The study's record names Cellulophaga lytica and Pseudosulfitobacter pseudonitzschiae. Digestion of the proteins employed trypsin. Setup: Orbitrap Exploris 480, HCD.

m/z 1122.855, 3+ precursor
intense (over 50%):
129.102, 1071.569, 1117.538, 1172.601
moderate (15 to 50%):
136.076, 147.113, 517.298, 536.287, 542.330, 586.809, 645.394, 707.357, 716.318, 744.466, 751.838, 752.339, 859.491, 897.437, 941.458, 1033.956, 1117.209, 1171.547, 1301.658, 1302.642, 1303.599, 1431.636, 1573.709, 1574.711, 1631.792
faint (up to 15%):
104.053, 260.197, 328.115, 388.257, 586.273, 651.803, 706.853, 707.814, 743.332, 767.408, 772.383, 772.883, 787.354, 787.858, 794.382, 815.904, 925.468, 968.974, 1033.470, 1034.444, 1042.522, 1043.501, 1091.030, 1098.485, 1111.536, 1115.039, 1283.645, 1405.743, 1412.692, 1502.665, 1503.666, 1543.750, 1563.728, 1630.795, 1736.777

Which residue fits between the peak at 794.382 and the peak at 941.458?
They sit 147.076 apart, and that matches phenylalanine (F) (residue mass 147.068).

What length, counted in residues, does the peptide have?
Peptide length = 29 residues.

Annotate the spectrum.
y9 at 1071.57, y10 at 1172.60, y1-H2O at 129.10, immonium Y at 136.08, b10 at 1171.55, b14 isotope at 1574.71, y11 at 1301.66, b12(2+) at 716.32, y6 at 744.47, y9(2+) at 536.29, b14 at 1573.71, b13(2+) isotope at 752.34, y5 at 645.39, y4 at 517.30, b13(2+) at 751.84, b6 at 707.36, y10(2+) at 586.81, y1 at 147.11, y14 isotope at 1631.79, y15(2+) at 897.44, y7 at 859.49, b12 at 1431.64, b8 at 941.46, b14(2+) isotope at 787.86, b18(2+) at 1033.47, y14 at 1630.80, b13 isotope at 1503.67, y14(2+) at 815.90, b13 at 1502.67, y2 at 260.20, y3 at 388.26, y13 at 1543.75, b14(2+) at 787.35, b7 at 794.38, y13(2+) isotope at 772.88, b11(2+) at 651.80, b10(2+) at 586.27, y13(2+) at 772.38, y12-NH3 at 1412.69, b13-NH3(2+) at 743.33, b15 at 1736.78, immonium M at 104.05, y12-NH3(2+) at 706.85, y11-H2O at 1283.65, b12-NH3(2+) at 707.81, PDD internal at 328.12

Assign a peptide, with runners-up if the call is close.
KLGYNMSFTEMEAAYSNQETPDDVKEQLK 0.99

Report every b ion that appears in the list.
b6, b7, b8, b10, b11, b12, b13, b14, b15 and b18.

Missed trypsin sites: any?
2 (after K1 and K25).